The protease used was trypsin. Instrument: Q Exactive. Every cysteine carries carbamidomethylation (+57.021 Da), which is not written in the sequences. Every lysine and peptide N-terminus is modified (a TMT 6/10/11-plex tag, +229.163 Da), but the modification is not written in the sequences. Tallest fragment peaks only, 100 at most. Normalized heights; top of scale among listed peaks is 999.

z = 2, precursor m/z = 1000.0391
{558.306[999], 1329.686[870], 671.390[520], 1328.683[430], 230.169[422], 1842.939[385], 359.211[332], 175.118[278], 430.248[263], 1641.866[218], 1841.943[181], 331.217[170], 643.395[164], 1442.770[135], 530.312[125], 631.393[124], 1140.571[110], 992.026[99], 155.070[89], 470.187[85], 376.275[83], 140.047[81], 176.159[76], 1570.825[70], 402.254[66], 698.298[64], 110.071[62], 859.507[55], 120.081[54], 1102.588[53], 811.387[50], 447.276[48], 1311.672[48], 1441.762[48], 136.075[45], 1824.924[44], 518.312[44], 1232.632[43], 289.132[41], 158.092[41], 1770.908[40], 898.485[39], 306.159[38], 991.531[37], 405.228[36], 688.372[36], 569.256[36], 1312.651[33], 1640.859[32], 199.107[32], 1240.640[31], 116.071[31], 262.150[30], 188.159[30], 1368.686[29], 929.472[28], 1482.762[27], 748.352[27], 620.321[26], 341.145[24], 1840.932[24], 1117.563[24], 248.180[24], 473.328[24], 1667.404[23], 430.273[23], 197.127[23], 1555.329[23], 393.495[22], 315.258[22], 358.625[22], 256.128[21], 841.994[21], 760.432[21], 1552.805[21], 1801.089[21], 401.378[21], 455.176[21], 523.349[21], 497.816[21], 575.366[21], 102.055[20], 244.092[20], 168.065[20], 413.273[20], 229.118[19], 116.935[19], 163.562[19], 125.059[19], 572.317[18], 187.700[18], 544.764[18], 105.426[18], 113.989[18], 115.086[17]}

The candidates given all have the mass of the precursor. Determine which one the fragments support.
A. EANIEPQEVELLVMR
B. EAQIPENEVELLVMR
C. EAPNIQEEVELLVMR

Choice B, EAQIPENEVELLVMR. Tally of matched b and y ions: 12 for A, 17 for B and 12 for C.

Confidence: almost certain
Peaks accounted for: 175.118 is y1 | 306.159 is y2 | 405.228 is y3 | 518.312 is y4 | 631.393 is y5 | 760.432 is y6 | 859.507 is y7 | 1102.588 is y9 | 1328.683 is y11 | 1441.762 is y12 | 1640.859 is y14 | 359.211 is b1 | 430.248 is b2 | 558.306 is b3 | 671.390 is b4 | 1140.571 is b8 | 1368.686 is b10 | 158.092 is y1-NH3 | 289.132 is y2-NH3 | 1552.805 is y13-NH3 | 331.217 is a1 | 402.254 is a2 | 530.312 is a3 | 643.395 is a4 | 991.531 is p-NH3(2+) | 229.118 is int. EV | 244.092 is int. EN | 341.145 is int. PEN | 470.187 is int. PENE | 569.256 is int. PENEV | 698.298 is int. PENEVE | 102.055 is imm E | 230.169 is cleaved tag